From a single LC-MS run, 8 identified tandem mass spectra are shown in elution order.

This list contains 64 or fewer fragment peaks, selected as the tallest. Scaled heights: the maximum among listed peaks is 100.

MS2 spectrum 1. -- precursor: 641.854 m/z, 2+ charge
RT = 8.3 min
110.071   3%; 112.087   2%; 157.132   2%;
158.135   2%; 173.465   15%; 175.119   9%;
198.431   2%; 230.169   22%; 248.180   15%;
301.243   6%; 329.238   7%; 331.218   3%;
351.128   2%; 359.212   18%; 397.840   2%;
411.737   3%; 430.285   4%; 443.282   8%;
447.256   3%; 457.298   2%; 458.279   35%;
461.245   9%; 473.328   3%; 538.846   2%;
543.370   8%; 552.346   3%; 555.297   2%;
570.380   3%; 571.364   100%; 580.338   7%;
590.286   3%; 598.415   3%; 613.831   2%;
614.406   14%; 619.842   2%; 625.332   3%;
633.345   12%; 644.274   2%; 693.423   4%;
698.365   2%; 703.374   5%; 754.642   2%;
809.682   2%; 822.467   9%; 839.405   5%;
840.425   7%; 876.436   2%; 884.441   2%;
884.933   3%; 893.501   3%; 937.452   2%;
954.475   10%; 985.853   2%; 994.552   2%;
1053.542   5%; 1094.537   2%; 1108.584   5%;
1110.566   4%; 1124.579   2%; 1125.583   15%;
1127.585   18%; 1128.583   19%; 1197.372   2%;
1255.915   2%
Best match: [+229.1629]-VNHLEATNR [99%]
From protein: E3 ubiquitin protein ligase (CTHT_0025710, G0S619) | Protein positions: 317-325
Matched peaks:
| m/z | ion |
|---|---|
| 110.071 | immonium H |
| 112.087 | immonium R-NH3 |
| 175.119 | y1 |
| 230.169 | whole tag |
| 301.243 | a1 |
| 329.238 | b1 |
| 411.737 | b5²⁺ |
| 443.282 | b2 |
| 447.256 | b6²⁺ |
| 461.245 | y4 |
| 552.346 | a3 |
| 580.338 | b3 |
| 590.286 | y5 |
| 633.345 | precursor-NH3²⁺ |
| 693.423 | b4 |
| 703.374 | y6 |
| 822.467 | b5 |
| 840.425 | y7 |
| 893.501 | b6 |
| 937.452 | y8-NH3 |
| 954.475 | y8 |
| 994.552 | b7 |
| 1108.584 | b8 |

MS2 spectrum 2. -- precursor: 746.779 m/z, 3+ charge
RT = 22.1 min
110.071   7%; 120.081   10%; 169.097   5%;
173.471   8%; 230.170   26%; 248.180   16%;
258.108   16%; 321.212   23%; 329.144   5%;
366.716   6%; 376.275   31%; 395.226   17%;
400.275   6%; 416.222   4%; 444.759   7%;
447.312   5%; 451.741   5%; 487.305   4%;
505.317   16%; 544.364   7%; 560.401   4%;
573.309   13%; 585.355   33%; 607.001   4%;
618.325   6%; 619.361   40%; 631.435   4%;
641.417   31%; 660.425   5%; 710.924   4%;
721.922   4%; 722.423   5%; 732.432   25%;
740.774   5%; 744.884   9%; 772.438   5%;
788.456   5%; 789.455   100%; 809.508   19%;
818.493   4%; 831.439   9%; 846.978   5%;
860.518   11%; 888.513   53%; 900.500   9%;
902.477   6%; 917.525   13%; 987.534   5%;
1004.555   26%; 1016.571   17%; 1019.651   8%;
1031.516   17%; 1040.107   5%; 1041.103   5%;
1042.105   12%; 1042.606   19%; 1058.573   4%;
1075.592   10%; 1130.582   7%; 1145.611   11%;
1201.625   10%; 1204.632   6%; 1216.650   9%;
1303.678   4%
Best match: [+229.1629]-VAGK[+229.1629]PNTFFSANVAK[+229.1629] [90%]
From protein: Succinate dehydrogenase cytochrome-like protein (CTHT_0027650, G0S771) | Protein positions: 14-28
Matched peaks:
| m/z | ion |
|---|---|
| 120.081 | immonium F |
| 230.170 | whole tag |
| 376.275 | y1 |
| 400.275 | b2 |
| 447.312 | y2 |
| 660.425 | y4 |
| 710.924 | b9²⁺ |
| 740.774 | precursor-H2O³⁺ |
| 818.493 | y6 |
| 846.978 | b12²⁺ |

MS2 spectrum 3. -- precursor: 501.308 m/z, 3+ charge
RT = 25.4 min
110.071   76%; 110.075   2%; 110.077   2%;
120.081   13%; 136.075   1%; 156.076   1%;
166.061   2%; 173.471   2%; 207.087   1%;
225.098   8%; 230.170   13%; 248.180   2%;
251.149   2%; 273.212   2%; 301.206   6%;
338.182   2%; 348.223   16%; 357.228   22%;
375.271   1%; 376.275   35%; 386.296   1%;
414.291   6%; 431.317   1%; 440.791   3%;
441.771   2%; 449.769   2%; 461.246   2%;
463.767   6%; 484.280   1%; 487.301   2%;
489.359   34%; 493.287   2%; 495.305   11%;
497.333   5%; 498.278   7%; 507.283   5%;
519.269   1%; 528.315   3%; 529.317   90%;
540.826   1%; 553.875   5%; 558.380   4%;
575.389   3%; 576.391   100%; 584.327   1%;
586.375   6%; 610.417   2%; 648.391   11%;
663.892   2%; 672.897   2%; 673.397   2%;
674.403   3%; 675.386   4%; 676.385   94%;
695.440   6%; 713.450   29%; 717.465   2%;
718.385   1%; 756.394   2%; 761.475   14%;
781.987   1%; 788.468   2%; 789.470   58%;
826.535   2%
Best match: [+229.1629]-AIDFIHSIK[+229.1629] [99%]
From protein: Eukaryotic translation initiation factor 3 subunit C (NIP1, G0SFL2) | Protein positions: 688-696
Matched peaks:
| m/z | ion |
|---|---|
| 110.071 | immonium H |
| 120.081 | immonium F |
| 207.087 | internal HS-H2O |
| 225.098 | internal HS |
| 230.170 | whole tag |
| 251.149 | internal IH |
| 273.212 | a1 |
| 301.206 | b1 |
| 338.182 | internal IHS |
| 348.223 | y4-H2O²⁺ |
| 357.228 | y4²⁺ |
| 376.275 | y1 |
| 386.296 | a2 |
| 414.291 | b2 |
| 463.767 | b6²⁺ |
| 487.301 | y6²⁺ |
| 489.359 | y2 |
| 495.305 | precursor-H2O³⁺ |
| 498.278 | b7-H2O²⁺ |
| 507.283 | b7²⁺ |
| 529.317 | b3 |
| 558.380 | y3-H2O |
| 576.391 | y3 |
| 648.391 | a4 |
| 676.385 | b4 |
| 695.440 | y4-H2O |
| 713.450 | y4 |
| 761.475 | a5 |
| 789.470 | b5 |
| 826.535 | y5 |

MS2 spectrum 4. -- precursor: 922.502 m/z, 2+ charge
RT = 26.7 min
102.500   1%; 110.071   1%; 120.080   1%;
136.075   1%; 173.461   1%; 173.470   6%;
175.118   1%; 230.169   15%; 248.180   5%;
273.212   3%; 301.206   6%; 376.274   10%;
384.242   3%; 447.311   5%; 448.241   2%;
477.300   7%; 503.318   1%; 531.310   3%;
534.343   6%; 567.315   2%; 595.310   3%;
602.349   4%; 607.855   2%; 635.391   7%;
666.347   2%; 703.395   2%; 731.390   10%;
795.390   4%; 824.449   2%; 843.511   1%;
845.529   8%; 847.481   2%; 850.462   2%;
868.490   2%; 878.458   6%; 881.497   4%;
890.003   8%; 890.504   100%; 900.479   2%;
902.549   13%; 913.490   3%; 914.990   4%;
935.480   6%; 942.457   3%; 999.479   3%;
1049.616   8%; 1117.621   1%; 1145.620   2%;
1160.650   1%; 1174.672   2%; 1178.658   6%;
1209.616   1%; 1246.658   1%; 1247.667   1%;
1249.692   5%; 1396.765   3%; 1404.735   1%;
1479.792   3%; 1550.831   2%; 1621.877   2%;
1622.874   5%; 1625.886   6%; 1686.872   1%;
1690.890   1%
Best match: [+229.1629]-AM[+15.9949]FAEFGPITSAK[+229.1629] [99%]
From protein: Polyadenylate-binding protein (CTHT_0042990, G0SAP2) | Protein positions: 370-382
Matched peaks:
| m/z | ion |
|---|---|
| 120.080 | immonium F |
| 230.169 | whole tag |
| 273.212 | a1 |
| 301.206 | b1 |
| 376.274 | y1 |
| 384.242 | b2-CH4SO |
| 447.311 | y2 |
| 448.241 | b2 |
| 531.310 | b3-CH4SO |
| 534.343 | y3 |
| 567.315 | a3 |
| 595.310 | b3 |
| 602.349 | b4-CH4SO |
| 635.391 | y4 |
| 666.347 | b4 |
| 731.390 | b5-CH4SO |
| 795.390 | b5 |
| 845.529 | y6 |
| 878.458 | b6-CH4SO |
| 890.504 | precursor-CH4SO²⁺ |
| 902.549 | y7 |
| 913.490 | precursor-H2O²⁺ |
| 935.480 | b7-CH4SO |
| 942.457 | b6 |
| 999.479 | b7 |
| 1049.616 | y8 |
| 1145.620 | b9-CH4SO |
| 1160.650 | y9-H2O |
| 1178.658 | y9 |
| 1209.616 | b9 |
| 1246.658 | b10-CH4SO |
| 1247.667 | b10-CH4SO M+1 |
| 1249.692 | y10 |
| 1396.765 | y11 |
| 1404.735 | b12-CH4SO |
| 1479.792 | y12-CH4SO |

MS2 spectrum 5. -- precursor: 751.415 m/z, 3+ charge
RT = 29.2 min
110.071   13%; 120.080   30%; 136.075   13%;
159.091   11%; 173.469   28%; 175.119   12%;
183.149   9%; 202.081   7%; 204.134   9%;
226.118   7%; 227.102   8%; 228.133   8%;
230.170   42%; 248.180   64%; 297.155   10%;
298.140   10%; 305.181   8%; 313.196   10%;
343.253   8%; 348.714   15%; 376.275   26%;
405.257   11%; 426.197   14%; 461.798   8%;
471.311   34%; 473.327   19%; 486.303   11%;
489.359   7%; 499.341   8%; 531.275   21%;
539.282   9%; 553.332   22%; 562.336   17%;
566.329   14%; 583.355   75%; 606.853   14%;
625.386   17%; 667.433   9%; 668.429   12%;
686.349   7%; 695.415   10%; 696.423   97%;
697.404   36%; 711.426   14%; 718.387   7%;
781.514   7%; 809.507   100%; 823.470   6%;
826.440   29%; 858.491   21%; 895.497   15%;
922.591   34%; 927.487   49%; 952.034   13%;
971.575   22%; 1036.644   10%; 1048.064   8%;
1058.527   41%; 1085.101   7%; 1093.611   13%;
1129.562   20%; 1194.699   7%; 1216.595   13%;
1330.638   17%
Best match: [+229.1629]-IQPGAILNSAMTENPPTLR [99%]
From protein: Large ribosomal subunit protein mL38 (CTHT_0028920, G0S7V2) | Protein positions: 261-279
Matched peaks:
| m/z | ion |
|---|---|
| 175.119 | y1 |
| 202.081 | internal NS |
| 226.118 | internal QP |
| 228.133 | internal LN |
| 230.170 | whole tag |
| 343.253 | b1 |
| 471.311 | b2 |
| 486.303 | y4 |
| 566.329 | y5-NH3 |
| 583.355 | y5 |
| 625.386 | b4 |
| 668.429 | a5 |
| 696.423 | b5 |
| 697.404 | y6 |
| 781.514 | a6 |
| 809.507 | b6 |
| 826.440 | y7 |
| 922.591 | b7 |
| 927.487 | y8 |
| 1058.527 | y9 |
| 1129.562 | y10 |
| 1194.699 | b10 |
| 1216.595 | y11 |
| 1330.638 | y12 |

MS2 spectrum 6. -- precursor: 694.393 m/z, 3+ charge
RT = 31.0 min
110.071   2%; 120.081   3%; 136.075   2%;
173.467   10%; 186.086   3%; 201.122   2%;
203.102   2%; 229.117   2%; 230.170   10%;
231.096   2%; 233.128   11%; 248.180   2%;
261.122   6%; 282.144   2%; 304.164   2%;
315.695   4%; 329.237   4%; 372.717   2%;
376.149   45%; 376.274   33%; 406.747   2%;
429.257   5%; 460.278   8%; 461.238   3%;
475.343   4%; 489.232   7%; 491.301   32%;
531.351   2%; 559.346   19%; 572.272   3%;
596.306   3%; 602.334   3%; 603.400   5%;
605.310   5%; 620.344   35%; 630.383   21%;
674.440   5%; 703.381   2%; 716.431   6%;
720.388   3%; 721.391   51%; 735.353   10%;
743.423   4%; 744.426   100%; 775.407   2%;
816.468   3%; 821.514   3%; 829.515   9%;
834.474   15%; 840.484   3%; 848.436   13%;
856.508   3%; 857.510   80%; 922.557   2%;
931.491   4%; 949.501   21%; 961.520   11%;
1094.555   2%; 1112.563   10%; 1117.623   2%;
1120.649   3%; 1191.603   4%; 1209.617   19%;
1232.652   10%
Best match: [+229.1629]-STMGELLPTTFAQVK[+229.1629] [90%]
From protein: YAG7-like dimerisation domain-containing protein (CTHT_0006480, G0RYF2) | Protein positions: 238-252
Matched peaks:
| m/z | ion |
|---|---|
| 120.081 | immonium F |
| 230.170 | whole tag |
| 376.274 | y1 |
| 475.343 | y2 |
| 603.400 | y3 |
| 674.440 | y4 |
| 735.353 | b5 |
| 821.514 | y5 |
| 848.436 | b6 |
| 922.557 | y6 |
| 961.520 | b7 |
| 1120.649 | y8 |

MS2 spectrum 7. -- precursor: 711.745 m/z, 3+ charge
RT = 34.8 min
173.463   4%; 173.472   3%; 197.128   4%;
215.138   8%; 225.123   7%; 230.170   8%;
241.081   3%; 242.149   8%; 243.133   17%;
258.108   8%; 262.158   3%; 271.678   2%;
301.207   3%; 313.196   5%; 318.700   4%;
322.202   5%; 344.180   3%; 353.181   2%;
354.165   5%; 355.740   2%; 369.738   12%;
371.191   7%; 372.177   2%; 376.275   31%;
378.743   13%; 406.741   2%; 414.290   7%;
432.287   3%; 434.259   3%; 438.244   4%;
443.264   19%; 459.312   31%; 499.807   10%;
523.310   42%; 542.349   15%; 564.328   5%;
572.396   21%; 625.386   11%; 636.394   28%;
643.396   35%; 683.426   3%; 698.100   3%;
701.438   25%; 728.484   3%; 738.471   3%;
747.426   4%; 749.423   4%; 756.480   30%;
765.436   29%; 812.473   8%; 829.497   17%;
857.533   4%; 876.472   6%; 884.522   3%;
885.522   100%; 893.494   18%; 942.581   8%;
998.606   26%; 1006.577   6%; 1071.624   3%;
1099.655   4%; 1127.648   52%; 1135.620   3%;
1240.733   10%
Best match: [+229.1629]-AIQTLELELQEIM[+15.9949]K[+229.1629] [99%]
From protein: glutamine--fructose-6-phosphate transaminase (isomerizing) (CTHT_0003740, G0RZP9) | Protein positions: 375-388
Matched peaks:
| m/z | ion |
|---|---|
| 197.128 | internal TL-H2O |
| 215.138 | internal TL |
| 225.123 | internal LE-H2O |
| 230.170 | whole tag |
| 242.149 | internal IQ |
| 243.133 | internal LE |
| 258.108 | internal QE |
| 262.158 | y2²⁺ |
| 301.207 | b1 |
| 318.700 | y3²⁺ |
| 344.180 | internal TLE |
| 353.181 | internal ELQ-H2O |
| 354.165 | internal ELE-H2O |
| 371.191 | internal ELQ |
| 372.177 | internal ELE |
| 376.275 | y1 |
| 414.290 | b2 |
| 438.244 | y5-H2O²⁺ |
| 459.312 | y2-CH4SO |
| 523.310 | y2 |
| 542.349 | b3 |
| 572.396 | y3-CH4SO |
| 625.386 | b4-H2O |
| 636.394 | y3 |
| 643.396 | b4 |
| 701.438 | y4-CH4SO |
| 728.484 | a5 |
| 738.471 | b5-H2O |
| 747.426 | y4-H2O |
| 756.480 | b5 |
| 765.436 | y4 |
| 829.497 | y5-CH4SO |
| 857.533 | a6 |
| 876.472 | y5-NH3 |
| 885.522 | b6 |
| 893.494 | y5 |
| 942.581 | y6-CH4SO |
| 998.606 | b7 |
| 1006.577 | y6 |
| 1071.624 | y7-CH4SO |
| 1099.655 | a8 |
| 1127.648 | b8 |
| 1135.620 | y7 |
| 1240.733 | b9 |

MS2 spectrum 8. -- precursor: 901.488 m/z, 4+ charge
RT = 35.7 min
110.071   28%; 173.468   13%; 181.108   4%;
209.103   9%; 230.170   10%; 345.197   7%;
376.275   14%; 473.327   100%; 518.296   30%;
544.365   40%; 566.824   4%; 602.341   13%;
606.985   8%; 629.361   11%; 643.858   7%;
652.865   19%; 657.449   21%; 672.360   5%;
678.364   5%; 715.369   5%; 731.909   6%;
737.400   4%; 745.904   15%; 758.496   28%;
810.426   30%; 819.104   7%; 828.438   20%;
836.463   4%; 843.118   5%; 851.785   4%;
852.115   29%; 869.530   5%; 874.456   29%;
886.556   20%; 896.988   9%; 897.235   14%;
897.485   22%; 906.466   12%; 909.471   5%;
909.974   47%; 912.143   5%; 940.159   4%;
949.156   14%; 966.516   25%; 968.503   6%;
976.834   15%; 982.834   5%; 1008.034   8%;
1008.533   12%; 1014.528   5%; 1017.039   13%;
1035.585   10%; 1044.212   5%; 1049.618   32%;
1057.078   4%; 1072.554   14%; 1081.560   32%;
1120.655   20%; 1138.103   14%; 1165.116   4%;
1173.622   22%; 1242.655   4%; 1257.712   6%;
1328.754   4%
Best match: [+229.1629]-DGK[+229.1629]FEPATWEQALTEIAHAYQTLAPK[+229.1629] [99%]
From protein: NADH-ubiquinone oxidoreductase 78 kDa subunit, mitochondrial (CTHT_0005960, G0RYA1) | Protein positions: 322-347
Matched peaks:
| m/z | ion |
|---|---|
| 110.071 | immonium H |
| 181.108 | internal AH-CO |
| 209.103 | internal AH |
| 230.170 | whole tag |
| 345.197 | b1 |
| 376.275 | y1 |
| 473.327 | y2 |
| 518.296 | b5²⁺ |
| 544.365 | y3 |
| 566.824 | b6²⁺ |
| 602.341 | b7²⁺ |
| 629.361 | y9²⁺ |
| 643.858 | b8-H2O²⁺ |
| 652.865 | b8²⁺ |
| 657.449 | y4 |
| 745.904 | b9²⁺ |
| 758.496 | y5 |
| 810.426 | b10²⁺ |
| 828.438 | b18³⁺ |
| 836.463 | y13²⁺ |
| 852.115 | b19³⁺ |
| 869.530 | y6-NH3 |
| 874.456 | b11²⁺ |
| 886.556 | y6 |
| 896.988 | precursor-H2O⁴⁺ |
| 897.235 | precursor-NH3⁴⁺ |
| 897.485 | precursor-NH3⁴⁺ M+1 |
| 906.466 | b20³⁺ |
| 909.974 | b12²⁺ |
| 949.156 | b21³⁺ |
| 966.516 | b13²⁺ |
| 982.834 | b22³⁺ |
| 1008.034 | b14-H2O²⁺ |
| 1008.533 | b14-NH3²⁺ |
| 1017.039 | b14²⁺ |
| 1035.585 | b5 |
| 1044.212 | b24³⁺ |
| 1049.618 | y7 |
| 1057.078 | y17²⁺ |
| 1072.554 | b15-H2O²⁺ |
| 1081.560 | b15²⁺ |
| 1120.655 | y8 |
| 1138.103 | b16²⁺ |
| 1165.116 | b17-NH3²⁺ |
| 1173.622 | b17²⁺ |
| 1257.712 | y9 |
| 1328.754 | y10 |

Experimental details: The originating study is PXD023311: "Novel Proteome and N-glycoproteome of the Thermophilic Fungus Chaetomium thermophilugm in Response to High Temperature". The sample was prepared from Thermochaetoides thermophila. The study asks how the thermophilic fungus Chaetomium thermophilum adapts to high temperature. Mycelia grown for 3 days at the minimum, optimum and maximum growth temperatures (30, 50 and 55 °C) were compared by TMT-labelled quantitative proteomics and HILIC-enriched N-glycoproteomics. Experimental condition: strain: CGMCC 3.17990; material: mycelium; medium: CCM medium; time: 3 days growth; temperature: 30, 50 and 55 °C mixed in one TMT set; fraction: 18. Enzyme: trypsin. Acquired on Q Exactive Plus with HCD.